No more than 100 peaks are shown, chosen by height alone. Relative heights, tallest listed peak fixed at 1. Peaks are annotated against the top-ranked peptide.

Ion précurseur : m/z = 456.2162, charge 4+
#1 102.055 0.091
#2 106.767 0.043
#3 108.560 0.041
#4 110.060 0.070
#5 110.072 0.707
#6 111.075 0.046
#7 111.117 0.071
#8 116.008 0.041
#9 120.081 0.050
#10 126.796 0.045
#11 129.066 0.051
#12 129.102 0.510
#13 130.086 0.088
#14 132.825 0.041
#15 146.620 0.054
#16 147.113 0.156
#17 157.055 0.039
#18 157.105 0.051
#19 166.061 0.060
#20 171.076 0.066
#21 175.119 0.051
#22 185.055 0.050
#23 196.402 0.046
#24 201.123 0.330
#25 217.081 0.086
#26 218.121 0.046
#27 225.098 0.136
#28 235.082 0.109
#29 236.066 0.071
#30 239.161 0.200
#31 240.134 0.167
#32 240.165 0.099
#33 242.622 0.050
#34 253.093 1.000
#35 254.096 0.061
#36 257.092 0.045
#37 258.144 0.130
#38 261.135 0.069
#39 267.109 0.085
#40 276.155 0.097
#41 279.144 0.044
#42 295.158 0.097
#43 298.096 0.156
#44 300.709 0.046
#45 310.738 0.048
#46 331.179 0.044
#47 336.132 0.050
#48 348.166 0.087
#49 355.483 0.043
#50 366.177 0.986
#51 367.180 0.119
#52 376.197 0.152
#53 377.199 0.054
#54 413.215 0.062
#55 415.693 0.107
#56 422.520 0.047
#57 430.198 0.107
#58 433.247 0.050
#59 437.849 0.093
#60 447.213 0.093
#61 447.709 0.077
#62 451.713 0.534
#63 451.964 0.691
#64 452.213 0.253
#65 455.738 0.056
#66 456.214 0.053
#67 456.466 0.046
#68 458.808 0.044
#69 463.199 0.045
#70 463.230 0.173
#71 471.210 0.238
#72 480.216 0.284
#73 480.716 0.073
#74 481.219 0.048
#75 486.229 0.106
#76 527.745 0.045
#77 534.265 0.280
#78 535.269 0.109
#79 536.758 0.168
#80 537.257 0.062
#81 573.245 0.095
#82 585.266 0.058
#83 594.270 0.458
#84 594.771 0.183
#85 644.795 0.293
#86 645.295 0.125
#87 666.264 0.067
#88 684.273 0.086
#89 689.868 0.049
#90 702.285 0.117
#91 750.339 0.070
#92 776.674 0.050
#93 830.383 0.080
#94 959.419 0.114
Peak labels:
147.11,y1 +K
276.16,y2 +E
413.22,y3 +H
573.25,y4 +C[+57.0215]
702.29,y5 +E
830.38,y6 +K
415.69,y6 2+
959.42,y7 +E
480.22,y7 2+
536.76,y8 2+ +I
594.27,y9 2+ +D
644.80,y10 2+ +T
430.20,y10 3+
486.23,y12 3+ +PA
253.09,b2 +DH
366.18,b3 +L
463.23,b4 +P
534.27,b5 +A
750.34,b7 +TD
129.10,y1-H2O
130.09,y1-NH3
258.14,y2-H2O
684.27,y5-H2O
471.21,y7-H2O 2+
585.27,y9-H2O 2+
235.08,b2-H2O
348.17,b3-H2O
225.10,a2
451.71,parent-H2O 4+
451.96,parent-NH3 4+
456.21,parent 4+
217.08,int. TD
267.11,int. HE
298.10,int. C[+57.0215]H
102.06,E immonium
110.07,H immonium
111.08,H immonium iso1
254.10,b2 iso1
367.18,b3 iso1
452.21,parent-NH3 4+ iso1
456.47,parent 4+ iso1
480.72,y7 2+ iso1
481.22,y7 2+ iso2
535.27,b5 iso1
537.26,y8 2+ iso1
594.77,y9 2+ iso1
645.30,y10 2+ iso1
Ranked matches:
1. DHLPATDIEKEC[+57.0215]HEK, probability 0.99
Calculated monoisotopic mass: 1820.8363 Da; Precursor mass error: -0.3 ppm; Intensity explained: 75%; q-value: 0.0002; Observed mass: 1820.836 Da; Order not shown by the fragments: D1-H2

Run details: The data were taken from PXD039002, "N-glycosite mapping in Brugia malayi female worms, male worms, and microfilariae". The sample analysed here came from Brugia malayi. Sample conditions: material: whole worms; time: adult male; treatment: PNGase F deglycosylation in 18O water; extract: total tryptic peptides (no enrichment). Enzymatic digestion was performed using trypsin. Instrument for these spectra: Q Exactive.